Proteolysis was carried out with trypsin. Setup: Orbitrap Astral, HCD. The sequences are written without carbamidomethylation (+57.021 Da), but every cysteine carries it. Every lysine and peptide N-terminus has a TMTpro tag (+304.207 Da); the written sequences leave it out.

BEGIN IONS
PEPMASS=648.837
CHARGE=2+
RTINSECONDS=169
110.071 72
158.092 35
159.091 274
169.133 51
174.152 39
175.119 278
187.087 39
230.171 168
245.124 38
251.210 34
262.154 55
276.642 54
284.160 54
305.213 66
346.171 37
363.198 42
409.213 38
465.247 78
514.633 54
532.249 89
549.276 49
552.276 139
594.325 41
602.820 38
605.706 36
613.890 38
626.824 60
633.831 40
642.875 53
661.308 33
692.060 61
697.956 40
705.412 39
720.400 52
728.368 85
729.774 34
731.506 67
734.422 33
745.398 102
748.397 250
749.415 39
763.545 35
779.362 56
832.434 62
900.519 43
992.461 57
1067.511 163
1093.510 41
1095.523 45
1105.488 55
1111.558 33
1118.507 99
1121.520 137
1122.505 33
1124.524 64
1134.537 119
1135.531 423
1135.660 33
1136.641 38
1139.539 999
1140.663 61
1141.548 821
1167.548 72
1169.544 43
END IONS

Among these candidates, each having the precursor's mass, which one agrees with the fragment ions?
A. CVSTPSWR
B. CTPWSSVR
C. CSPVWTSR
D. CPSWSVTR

Option C: CSPVWTSR.

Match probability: 0.99
Peak labels:
175.119 → y1+
262.154 → y2+
363.198 → y3+
549.276 → y4+
745.398 → y6+
832.434 → y7+
465.247 → b1+
552.276 → b2+
748.397 → b4+
158.092 → y1-NH3+
245.124 → y2-NH3+
346.171 → y3-NH3+
532.249 → y4-NH3+
728.368 → y6-NH3+
720.400 → a4+
284.160 → SPV internal
159.091 → imm W
305.213 → tag ion